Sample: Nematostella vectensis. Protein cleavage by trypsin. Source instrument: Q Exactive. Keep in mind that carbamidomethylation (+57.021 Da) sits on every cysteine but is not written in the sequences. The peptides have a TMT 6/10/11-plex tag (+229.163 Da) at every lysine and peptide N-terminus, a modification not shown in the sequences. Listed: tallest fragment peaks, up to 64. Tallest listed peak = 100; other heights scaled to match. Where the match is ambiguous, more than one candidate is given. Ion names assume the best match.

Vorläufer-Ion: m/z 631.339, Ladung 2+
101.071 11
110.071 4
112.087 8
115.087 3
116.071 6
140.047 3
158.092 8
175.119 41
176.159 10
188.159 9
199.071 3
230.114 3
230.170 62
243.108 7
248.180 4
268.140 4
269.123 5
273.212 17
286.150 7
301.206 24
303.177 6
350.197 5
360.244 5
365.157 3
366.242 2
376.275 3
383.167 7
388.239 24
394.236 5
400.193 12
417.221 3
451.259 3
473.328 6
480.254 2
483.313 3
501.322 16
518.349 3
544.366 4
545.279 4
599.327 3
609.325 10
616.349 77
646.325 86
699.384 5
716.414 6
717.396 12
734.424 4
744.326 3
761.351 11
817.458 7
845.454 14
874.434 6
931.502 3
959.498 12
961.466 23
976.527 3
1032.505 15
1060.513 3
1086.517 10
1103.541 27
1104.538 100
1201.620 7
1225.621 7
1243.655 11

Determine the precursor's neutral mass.
M = (m/z − 1.00728) × 2 = 1260.663 Da.

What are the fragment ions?
y1 175.119
y2 303.177
y3 417.221
y4 545.279
y5 646.325
y6 761.351
y7 874.434
y8 961.466
b1 301.206
b2 388.239
b3 501.322
b4 616.349
b5 717.396
b6 845.454
b7 959.498
y1-NH3 158.092
y2-NH3 286.150
y3-NH3 400.193
y6-NH3 744.326
b3-H2O 483.313
b5-H2O 699.384
a1 273.212
a2 360.244
a3 473.328
a6 817.458
a7 931.502
internal TQ 230.114
internal QN 243.108
immonium Q 101.071
immonium R-NH3 112.087
cleaved tag 230.170

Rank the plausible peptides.
ASIDTQNQR (0.99)

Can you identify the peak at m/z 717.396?
The identity of the m/z 717.396 peak is b5: the first 5 residues (ASIDT), charge 1+.

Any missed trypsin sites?
Missed sites: 0.